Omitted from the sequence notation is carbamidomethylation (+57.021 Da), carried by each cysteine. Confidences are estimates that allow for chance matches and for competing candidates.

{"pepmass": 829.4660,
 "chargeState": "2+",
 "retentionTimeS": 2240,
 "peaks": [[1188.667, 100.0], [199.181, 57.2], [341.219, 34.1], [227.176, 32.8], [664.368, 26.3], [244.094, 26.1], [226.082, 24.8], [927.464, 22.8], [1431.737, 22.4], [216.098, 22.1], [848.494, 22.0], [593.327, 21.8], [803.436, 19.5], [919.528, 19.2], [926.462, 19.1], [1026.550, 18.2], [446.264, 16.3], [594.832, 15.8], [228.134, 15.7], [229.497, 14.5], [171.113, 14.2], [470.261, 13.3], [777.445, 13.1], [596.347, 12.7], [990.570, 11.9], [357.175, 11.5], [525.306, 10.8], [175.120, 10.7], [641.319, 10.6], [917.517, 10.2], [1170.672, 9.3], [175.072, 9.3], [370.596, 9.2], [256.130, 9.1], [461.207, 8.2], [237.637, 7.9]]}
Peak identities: 171.113 (int GL), 199.181 (a2), 216.098 (int NE-CO), 226.082 (int NE-H2O), 227.176 (b2), 228.134 (int IN), 244.094 (int NE), 341.219 (b3), 357.175 (int INE), 446.264 (y4), 470.261 (b4), 525.306 (int PTAAAL), 593.327 (y5), 594.832 (y12 2+), 664.368 (y6), 777.445 (y7), 848.494 (y8), 919.528 (y9), 990.570 (y10), 1170.672 (y12-H2O), 1188.667 (y12), 1431.737 (y14)
Possible sequences:
  IINEPTAAALAFGLEK, 0.99
Modified residues: none; Theoretical neutral mass: 1656.9087 Da; Matched intensity: 75%; Neutral mass: 1656.917 Da; Order not fixed by the main ion series: P5-T6, G13-K16

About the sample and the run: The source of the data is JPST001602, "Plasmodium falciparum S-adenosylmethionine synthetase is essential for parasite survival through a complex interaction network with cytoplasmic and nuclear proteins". Recorded for this sample: organism: Plasmodium falciparum; strain: NF54; extract: streptavidin pull-down of biotinylated proteins; method: nanoLC-MS/MS Orbitrap Exploris 480 DDA positive mode. Enzymatic digestion was performed using trypsin. Which fragmentation method? HCD.